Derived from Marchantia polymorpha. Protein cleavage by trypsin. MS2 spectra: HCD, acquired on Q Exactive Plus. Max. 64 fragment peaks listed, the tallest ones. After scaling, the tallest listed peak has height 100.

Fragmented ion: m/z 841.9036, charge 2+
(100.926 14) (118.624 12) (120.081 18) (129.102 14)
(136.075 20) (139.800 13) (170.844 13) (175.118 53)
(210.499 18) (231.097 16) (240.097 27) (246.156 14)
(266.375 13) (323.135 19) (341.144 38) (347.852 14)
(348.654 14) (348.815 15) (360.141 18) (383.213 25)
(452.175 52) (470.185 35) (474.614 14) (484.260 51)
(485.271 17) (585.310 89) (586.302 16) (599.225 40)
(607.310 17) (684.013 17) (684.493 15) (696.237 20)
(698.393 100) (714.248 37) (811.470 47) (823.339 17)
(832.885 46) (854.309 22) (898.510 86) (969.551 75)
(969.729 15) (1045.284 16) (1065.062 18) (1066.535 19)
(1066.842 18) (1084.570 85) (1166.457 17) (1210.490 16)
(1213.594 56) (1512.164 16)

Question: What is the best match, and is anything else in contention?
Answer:
- (pyro)-QQTEEDASILTTHAR, very strong

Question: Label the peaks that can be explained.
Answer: 698.39 y6 | 585.31 y5 | 898.51 y8 | 1084.57 y10 | 969.55 y9 | 1213.59 y11 | 175.12 y1 | 452.18 b4-H2O | 484.26 y4 | 811.47 y7 | 832.89 parent-H2O 2+ | 599.23 b5 | 341.14 b3 | 714.25 b6 | 470.19 b4 | 240.10 b2 | 383.21 y3 | 854.31 b8-H2O | 696.24 b6-H2O | 323.14 b3-H2O | 360.14 int. TEE | 485.27 y9 2+ | 607.31 y11 2+ | 231.10 int. TE | 246.16 y2

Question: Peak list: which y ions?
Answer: y1, y2, y3, y4, y5, y6, y7, y8, y9, y10 and y11.

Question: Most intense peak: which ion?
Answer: That peak, m/z 698.393, is y6: the last 6 residues (LTTHAR), charge 1+.

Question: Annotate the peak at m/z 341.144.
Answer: The signal at m/z 341.144 is annotated b3: the first 3 residues (QQT), charge 1+.